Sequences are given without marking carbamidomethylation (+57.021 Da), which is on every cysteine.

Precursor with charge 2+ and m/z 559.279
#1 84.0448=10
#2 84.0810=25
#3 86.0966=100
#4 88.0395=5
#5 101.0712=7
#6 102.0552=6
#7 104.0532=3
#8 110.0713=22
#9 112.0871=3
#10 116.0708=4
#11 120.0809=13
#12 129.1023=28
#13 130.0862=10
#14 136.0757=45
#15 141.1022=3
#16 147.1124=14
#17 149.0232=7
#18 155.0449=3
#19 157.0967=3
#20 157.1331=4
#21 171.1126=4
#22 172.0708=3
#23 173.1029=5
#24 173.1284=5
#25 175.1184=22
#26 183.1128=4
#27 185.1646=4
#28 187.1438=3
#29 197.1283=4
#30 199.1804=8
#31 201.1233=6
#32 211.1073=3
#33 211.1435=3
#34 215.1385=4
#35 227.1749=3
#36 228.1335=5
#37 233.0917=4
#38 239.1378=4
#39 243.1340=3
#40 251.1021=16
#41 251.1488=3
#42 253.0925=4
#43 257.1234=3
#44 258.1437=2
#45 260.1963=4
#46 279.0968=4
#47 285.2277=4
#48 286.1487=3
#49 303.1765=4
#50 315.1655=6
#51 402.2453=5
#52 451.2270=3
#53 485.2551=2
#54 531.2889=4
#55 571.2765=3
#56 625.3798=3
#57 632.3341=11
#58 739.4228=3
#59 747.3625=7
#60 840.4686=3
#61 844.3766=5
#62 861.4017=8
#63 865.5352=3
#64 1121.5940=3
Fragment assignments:
m/z 175.1184: y1 +R
m/z 303.1765: y2 +Q
m/z 402.2453: y3 +V
m/z 531.2889: y4 +E
m/z 632.3341: y5 +T
m/z 747.3625: y6 +D
m/z 861.4017: y7 +N
m/z 286.1487: y2-NH3
m/z 844.3766: y7-NH3
m/z 239.1378: b2-H2O
m/z 116.0708: a1
m/z 84.0448: immonium E-H2O
m/z 86.0966: immonium L/I
m/z 88.0395: immonium D
m/z 101.0712: immonium Q
m/z 102.0552: immonium E
m/z 112.0871: immonium R-NH3
Candidate: [Acetyl]-TLNDTEVQR, firm
Modifications: acetylation on the N-terminus; Chemical formula: C45H76N14O19; Share of listed intensity explained: 40%; Precursor neutral mass: 1116.543 Da; Residues whose order the peaks leave open: T1-L2

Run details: Sample origin: Schistosoma mansoni. Sample details: material: male head; time: adult, 45 days after mouse infection; sex: male. The peptides come from proteins digested with trypsin.